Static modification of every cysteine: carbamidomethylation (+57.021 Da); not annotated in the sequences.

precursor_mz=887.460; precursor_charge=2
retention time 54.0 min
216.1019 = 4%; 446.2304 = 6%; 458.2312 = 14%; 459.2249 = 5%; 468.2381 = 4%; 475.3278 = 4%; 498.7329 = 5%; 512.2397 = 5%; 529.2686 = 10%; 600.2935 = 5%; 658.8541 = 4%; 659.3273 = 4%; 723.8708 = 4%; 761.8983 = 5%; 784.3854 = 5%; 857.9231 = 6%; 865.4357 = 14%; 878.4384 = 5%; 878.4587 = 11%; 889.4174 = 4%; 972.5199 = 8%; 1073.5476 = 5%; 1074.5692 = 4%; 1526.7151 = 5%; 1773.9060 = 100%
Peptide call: NTLEAATTYN(-nh3)HTLITK, 35%
Measured neutral mass: 1772.905 Da
Assignments: 458.2312 [b4], 878.4587 [precursor-H2O 2+], 529.2686 [b5], 972.5199 [y8], 784.3854 [b8-H2O], 1073.5476 [y9], 600.2935 [b6], 512.2397 [b5-NH3], 658.8541 [y12 2+], 216.1019 [b2]

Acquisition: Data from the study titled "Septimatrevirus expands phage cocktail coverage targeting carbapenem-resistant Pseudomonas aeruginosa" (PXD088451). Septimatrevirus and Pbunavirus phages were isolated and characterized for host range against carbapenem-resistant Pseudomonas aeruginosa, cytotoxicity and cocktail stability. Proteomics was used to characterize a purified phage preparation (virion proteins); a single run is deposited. Cleaved with trypsin. MS used: timsTOF HT.